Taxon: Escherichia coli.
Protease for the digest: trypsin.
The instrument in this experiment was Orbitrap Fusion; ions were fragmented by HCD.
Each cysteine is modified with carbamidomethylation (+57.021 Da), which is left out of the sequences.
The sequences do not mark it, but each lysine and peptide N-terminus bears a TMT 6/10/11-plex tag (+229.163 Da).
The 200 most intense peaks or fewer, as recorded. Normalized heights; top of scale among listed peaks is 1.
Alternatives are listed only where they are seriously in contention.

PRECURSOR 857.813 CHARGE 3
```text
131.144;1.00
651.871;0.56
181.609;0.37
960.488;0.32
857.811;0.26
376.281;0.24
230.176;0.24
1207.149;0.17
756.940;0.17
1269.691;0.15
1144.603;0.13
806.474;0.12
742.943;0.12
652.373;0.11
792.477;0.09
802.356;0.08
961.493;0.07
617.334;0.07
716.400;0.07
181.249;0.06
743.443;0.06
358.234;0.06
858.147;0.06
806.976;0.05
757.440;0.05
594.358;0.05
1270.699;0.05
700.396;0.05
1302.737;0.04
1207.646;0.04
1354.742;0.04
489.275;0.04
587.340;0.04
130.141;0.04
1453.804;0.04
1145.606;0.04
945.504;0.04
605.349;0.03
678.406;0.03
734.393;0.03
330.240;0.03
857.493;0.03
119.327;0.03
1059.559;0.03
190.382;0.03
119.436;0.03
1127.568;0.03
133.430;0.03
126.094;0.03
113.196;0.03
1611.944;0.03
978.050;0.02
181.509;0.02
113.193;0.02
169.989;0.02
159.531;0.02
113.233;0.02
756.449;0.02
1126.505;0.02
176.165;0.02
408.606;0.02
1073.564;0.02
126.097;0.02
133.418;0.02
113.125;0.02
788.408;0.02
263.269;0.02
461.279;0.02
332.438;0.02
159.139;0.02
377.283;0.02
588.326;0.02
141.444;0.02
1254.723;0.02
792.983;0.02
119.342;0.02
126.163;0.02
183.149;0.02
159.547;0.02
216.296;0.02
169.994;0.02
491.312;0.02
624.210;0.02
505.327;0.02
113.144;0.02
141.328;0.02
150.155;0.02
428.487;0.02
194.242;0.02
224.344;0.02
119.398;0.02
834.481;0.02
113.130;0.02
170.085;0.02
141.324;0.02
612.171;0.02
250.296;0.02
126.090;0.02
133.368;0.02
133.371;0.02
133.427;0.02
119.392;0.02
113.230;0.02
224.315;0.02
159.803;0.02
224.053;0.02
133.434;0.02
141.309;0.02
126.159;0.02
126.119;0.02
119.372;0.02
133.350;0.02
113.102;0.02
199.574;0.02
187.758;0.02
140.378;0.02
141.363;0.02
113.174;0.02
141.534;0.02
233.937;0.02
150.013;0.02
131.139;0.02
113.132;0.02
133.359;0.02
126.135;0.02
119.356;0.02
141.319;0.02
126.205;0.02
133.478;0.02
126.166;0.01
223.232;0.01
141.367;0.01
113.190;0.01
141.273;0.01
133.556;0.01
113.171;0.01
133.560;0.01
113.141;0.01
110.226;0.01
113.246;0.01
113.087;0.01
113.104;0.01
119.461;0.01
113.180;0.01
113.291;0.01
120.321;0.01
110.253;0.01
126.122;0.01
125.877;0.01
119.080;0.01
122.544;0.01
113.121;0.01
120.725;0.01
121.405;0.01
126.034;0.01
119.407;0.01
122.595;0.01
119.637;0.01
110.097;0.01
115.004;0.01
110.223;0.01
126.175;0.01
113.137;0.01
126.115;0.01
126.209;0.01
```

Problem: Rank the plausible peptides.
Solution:
1. QMQVGGKDPLVPEENDK | very strong

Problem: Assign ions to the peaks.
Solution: 376.281 y1 +K | 491.312 y2 +D | 605.349 y3 +N | 734.393 y4 +E | 960.488 y6 +PE | 1059.559 y7 +V | 1269.691 y9 +PL | 978.050 y14^2 | 652.373 y14^3 | 358.234 b1 +Q | 489.275 b2 +M | 617.334 b3 +Q | 716.400 b4 +V | 594.358 b7^2 +GGK | 1302.737 b8 +D | 651.871 b8^2 | 700.396 b9^2 +P | 756.940 b10^2 +L | 1611.944 b11 +V | 806.474 b11^2 | 587.340 y3-H2O | 588.326 y3-NH3 | 330.240 a1 | 461.279 a2 | 857.811 prec^3 | 126.115 reporter ion | 126.119 reporter ion | 126.122 reporter ion | 126.135 reporter ion | 130.141 reporter ion | 131.139 reporter ion | 131.144 reporter ion | 377.283 y1 M+1 | 757.440 b10^2 M+1 | 806.976 b11^2 M+1 | 858.147 prec^3 M+1 | 961.493 y6 M+1 | 1270.699 y9 M+1